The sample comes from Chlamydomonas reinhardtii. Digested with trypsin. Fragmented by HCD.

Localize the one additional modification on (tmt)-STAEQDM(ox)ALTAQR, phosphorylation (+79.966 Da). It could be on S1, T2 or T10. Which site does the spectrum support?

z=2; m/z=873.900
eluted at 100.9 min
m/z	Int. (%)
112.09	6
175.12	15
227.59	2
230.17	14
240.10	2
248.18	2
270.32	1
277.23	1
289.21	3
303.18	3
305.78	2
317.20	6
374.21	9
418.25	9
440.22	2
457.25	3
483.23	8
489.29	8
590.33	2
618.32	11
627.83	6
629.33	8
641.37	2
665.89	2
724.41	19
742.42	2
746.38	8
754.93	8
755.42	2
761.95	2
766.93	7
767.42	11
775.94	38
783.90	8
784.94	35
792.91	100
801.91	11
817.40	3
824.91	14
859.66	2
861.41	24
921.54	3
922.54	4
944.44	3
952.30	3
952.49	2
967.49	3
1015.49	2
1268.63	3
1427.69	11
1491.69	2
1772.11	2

The peptide is (tmt)-STAEQDM(ox)ALT(ph)AQR, with the modification on T10. For b(2)+ at 418.25, b(4)+ at 618.32 and b(6)+ at 861.41, T10 gives a match and placement on T2 gives none. T10, not S1, is consistent with b(2)+ at 418.25, b(4)+ at 618.32 and b(6)+ at 861.41.

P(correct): 0.99
Fragment assignments: 112.09 Imm-R-NH3 | 175.12 y(1)+ | 230.17 tag ion | 289.21 a(1)+ | 303.18 y(2)+ | 317.20 b(1)+ | 374.21 y(3)+ | 418.25 b(2)+ | 457.25 y(4)-H3PO4+ | 489.29 b(3)+ | 590.33 a(4)+ | 618.32 b(4)+ | 641.37 y(6)-H3PO4+ | 746.38 b(5)+ | 824.91 precursor-H3PO4++ | 861.41 b(6)+ | 944.44 b(7)-CH4SO+ | 1015.49 b(8)-CH4SO+